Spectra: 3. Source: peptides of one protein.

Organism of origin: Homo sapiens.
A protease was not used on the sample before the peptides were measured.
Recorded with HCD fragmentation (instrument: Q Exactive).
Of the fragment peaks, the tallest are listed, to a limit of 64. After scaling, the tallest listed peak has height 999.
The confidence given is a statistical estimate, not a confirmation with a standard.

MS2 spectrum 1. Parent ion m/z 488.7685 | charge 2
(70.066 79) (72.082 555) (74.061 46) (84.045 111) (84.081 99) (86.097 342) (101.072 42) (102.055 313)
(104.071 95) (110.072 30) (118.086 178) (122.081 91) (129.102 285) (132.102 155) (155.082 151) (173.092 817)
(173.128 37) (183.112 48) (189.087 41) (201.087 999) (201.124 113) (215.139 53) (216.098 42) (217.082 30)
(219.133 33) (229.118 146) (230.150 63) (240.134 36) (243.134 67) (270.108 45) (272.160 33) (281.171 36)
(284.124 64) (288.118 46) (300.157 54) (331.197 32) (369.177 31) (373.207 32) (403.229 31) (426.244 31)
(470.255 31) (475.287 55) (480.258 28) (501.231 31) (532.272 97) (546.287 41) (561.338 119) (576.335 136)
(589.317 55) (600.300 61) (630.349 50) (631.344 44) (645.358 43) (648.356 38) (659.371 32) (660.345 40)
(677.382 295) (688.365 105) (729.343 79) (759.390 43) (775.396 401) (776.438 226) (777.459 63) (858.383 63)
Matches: {"AEVTTKSQI": "very high, 99%"}
Matched peaks: 201.09 b2; 173.09 a2; 72.08 Imm-V; 86.10 Imm-L/I; 102.06 Imm-E; 677.38 y6; 132.10 y1; 229.12 int. EV; 576.34 y5; 201.12 int. VT; 84.05 Imm-E-H2O; 84.08 Imm-K-NH3; 243.13 y2-NH3; 230.15 int. TK; 475.29 y4; 300.16 b3; 630.35 b6; 183.11 int. VT-H2O; 74.06 Imm-T; 101.07 Imm-Q; 216.10 int. SQ; 173.13 int. VT-CO; 272.16 a3; 331.20 int. TTK; 659.37 y6-H2O; 480.26 parent-NH3²⁺

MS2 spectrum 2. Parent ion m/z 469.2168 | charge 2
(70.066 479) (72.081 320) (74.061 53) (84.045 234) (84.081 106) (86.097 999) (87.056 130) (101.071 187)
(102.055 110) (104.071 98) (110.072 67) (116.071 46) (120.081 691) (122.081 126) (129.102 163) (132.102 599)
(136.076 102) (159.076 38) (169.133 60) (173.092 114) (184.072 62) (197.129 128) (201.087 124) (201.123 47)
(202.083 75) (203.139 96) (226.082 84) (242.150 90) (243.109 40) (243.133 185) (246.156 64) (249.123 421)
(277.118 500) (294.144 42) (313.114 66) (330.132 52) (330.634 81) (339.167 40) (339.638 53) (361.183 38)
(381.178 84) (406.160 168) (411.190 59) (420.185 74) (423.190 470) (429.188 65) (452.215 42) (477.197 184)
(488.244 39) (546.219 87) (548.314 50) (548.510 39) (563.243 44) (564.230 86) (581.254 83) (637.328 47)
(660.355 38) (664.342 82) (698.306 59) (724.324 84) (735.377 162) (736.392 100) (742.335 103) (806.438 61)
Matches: {"FEEASNQL": "very high, 98%"}
Matched peaks: 86.10 Imm-L/I; 120.08 Imm-F; 132.10 y1; 277.12 b2; 249.12 a2; 84.05 Imm-E-H2O; 101.07 Imm-Q; 243.13 y2-NH3; 477.20 b4; 406.16 b3; 87.06 Imm-N; 201.09 int. EA; 173.09 int. EA-CO; 102.06 Imm-E; 242.15 y2-H2O; 546.22 b5-H2O; 564.23 b5; 202.08 int. SN; 184.07 int. SN-H2O; 330.13 int. EEA; 243.11 int. NQ; 159.08 int. AS

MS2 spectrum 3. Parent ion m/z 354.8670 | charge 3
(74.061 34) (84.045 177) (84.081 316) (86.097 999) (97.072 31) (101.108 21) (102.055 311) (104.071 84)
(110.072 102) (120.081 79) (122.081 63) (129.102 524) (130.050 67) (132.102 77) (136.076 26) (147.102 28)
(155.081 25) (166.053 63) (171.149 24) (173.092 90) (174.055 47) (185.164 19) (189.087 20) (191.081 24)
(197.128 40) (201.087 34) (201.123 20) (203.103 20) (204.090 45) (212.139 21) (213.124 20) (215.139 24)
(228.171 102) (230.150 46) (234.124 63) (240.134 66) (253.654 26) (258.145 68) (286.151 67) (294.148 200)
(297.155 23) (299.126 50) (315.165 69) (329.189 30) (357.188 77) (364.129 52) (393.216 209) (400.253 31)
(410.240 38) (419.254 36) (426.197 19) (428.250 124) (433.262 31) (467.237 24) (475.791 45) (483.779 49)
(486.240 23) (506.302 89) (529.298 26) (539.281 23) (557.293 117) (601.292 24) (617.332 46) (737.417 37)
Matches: {"KEGLEIVKM[+15.9949]": "very high, 99%"}
Matched peaks: 86.10 Imm-L/I; 84.08 Imm-K-NH3; 102.06 Imm-E; 393.22 y3; 294.15 y2; 84.05 Imm-E-H2O; 428.25 b4; 557.29 b5; 228.17 int. VK; 506.30 y4; 315.17 b3; 258.15 b2; 240.13 b2-H2O; 166.05 y1; 230.15 a2; 617.33 y5-H2O; 410.24 b4-H2O; 400.25 a4; 253.65 y4²⁺; 529.30 a5; 297.16 b3-H2O; 539.28 b5-H2O; 101.11 a1

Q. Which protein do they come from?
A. X-ray repair cross-complementing protein 5 (XRCC5, P13010).

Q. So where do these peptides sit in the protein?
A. KEGLEIVKM (202-210), AEVTTKSQI (520-528), FEEASNQL (609-616).

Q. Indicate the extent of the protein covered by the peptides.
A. covered=26; length=732 residues; coverage=4%